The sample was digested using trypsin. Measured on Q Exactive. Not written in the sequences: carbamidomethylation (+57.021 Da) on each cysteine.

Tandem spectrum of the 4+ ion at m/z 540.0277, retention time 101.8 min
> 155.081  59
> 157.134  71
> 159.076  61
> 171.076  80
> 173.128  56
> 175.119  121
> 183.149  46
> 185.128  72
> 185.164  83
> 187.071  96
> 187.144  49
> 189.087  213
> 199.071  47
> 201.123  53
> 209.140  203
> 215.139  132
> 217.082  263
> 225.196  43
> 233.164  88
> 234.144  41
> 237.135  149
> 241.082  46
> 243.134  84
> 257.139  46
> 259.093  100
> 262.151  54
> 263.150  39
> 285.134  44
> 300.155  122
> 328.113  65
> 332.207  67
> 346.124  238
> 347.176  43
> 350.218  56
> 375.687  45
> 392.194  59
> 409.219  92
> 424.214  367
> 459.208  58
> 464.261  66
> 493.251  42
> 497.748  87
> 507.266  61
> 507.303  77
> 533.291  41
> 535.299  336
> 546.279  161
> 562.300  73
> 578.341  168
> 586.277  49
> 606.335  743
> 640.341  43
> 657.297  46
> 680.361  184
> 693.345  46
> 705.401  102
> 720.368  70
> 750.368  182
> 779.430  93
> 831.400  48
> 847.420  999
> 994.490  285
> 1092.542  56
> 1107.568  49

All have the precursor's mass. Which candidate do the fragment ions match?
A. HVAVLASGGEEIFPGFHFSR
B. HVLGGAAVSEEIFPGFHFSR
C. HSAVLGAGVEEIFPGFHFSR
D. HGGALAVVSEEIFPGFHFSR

B fits best.

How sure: high
Assigned peaks: 175.12 (y1); 262.15 (y2); 409.22 (y3); 546.28 (y4); 693.35 (y5); 347.18 (y5++); 750.37 (y6); 375.69 (y6++); 847.42 (y7); 424.21 (y7++); 994.49 (y8); 497.75 (y8++); 1107.57 (y9); 237.14 (b2); 350.22 (b3); 464.26 (b5); 535.30 (b6); 606.34 (b7); 705.40 (b8); 392.19 (y3-NH3); 332.21 (b3-H2O); 209.14 (a2); 507.30 (a6); 578.34 (a7); 155.08 (internal PG); 189.09 (internal SE-CO); 199.07 (internal SE-H2O); 215.14 (internal EI-CO); 217.08 (internal SE); 241.08 (internal EE-H2O); 243.13 (internal EI); 257.14 (internal FH-CO); 259.09 (internal EE); 285.13 (internal FH); 328.11 (internal SEE-H2O); 346.12 (internal SEE); 459.21 (internal SEEI); 586.28 (internal PGFHF)